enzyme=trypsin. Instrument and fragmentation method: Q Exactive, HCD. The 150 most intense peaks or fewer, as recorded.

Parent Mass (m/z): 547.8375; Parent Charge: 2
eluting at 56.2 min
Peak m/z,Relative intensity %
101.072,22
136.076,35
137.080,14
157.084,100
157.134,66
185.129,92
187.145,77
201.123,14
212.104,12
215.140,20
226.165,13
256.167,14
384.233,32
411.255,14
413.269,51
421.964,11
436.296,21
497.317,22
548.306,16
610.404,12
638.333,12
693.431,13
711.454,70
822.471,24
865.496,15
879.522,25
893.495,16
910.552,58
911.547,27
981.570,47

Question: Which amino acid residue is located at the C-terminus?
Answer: Lysine [K].

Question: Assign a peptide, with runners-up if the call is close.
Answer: IAAQTLLGTAK(+8.01)
ID confidence: very strong

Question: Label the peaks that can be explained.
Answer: y2 = 226.165, y4 = 384.233, y5 = 497.317, y6 = 610.404, y9 = 910.552, y10 = 981.570, b2 = 185.129, b3 = 256.167, b7 = 711.454, y8-NH3 = 822.471, y8-H2O^2 = 411.255, b7-H2O = 693.431, a2 = 157.134, int(TL-CO) = 187.145, int(TL) = 215.140, imm Q = 101.072

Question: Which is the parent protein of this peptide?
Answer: Pyrroline-5-carboxylate reductase 3 (PYCR3, Q53H96), residues 208 to 218.

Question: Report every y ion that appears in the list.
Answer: y2, y4, y5, y6, y9 and y10.

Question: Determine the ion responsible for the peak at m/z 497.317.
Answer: The ion observed at m/z 497.317 is y5. It represents the last 5 residues (LGTAK), charge 1+.

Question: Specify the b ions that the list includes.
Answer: b2, b3 and b7.